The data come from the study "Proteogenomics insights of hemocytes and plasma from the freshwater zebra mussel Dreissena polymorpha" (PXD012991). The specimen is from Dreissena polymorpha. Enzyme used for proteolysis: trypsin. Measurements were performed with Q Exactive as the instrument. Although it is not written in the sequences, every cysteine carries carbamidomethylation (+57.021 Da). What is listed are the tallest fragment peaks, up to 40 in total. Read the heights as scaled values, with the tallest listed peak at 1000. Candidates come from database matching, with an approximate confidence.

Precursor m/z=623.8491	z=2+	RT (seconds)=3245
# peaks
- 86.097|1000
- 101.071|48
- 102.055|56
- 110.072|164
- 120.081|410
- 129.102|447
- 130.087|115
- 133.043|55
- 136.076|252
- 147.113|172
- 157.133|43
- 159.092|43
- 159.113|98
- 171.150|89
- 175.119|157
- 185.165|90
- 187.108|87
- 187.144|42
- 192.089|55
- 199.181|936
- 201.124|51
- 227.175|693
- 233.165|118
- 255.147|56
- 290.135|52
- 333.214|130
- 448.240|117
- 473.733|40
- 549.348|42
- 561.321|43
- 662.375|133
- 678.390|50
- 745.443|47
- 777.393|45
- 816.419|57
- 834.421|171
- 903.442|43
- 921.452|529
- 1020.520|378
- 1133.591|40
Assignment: LLVSGDTIDSVK
Probability correct: 0.99
Elemental formula: C54H95N13O20
Precursor mass error: +1.6 ppm
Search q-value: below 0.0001
Neutral mass: 1245.684 Da
Residues the ladder does not order: S10-V11
Peak annotations: 147.113 -> y1 +K, 333.214 -> y3 +SV, 448.240 -> y4 +D, 561.321 -> y5 +I, 662.375 -> y6 +T, 777.393 -> y7 +D, 834.421 -> y8 +G, 921.452 -> y9 +S, 1020.520 -> y10 +V, 227.175 -> b2 +LL, 129.102 -> y1-H2O, 130.087 -> y1-NH3, 903.442 -> y9-H2O, 199.181 -> a2, 159.113 -> int(VS-CO), 187.108 -> int(VS), 86.097 -> immonium L/I